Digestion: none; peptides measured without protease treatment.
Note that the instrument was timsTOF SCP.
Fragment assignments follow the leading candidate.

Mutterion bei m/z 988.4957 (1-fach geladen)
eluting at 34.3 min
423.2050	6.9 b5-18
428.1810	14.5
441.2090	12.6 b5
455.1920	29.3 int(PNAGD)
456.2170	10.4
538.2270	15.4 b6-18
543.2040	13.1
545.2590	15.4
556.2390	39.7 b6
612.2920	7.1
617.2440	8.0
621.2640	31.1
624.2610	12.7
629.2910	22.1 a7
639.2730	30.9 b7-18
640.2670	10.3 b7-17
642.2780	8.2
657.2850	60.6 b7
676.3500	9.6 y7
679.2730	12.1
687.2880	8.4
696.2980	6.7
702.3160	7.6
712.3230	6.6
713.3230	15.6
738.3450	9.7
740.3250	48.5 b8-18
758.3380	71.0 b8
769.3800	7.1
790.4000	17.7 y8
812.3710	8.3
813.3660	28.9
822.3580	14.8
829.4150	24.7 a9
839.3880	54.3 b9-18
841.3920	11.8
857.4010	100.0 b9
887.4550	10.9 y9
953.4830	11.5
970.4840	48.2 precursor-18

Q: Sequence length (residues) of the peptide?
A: A total of 10 residues.

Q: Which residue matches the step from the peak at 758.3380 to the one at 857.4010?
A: Gap: 99.0630 | Match: valine (V) | Residue mass: 99.0684

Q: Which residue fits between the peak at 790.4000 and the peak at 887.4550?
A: The distance between the peaks is 97.0550, which fits the residue mass of proline (P), 97.0528.

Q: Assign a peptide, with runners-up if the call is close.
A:
#1 TPNAGDTTVL (almost certain)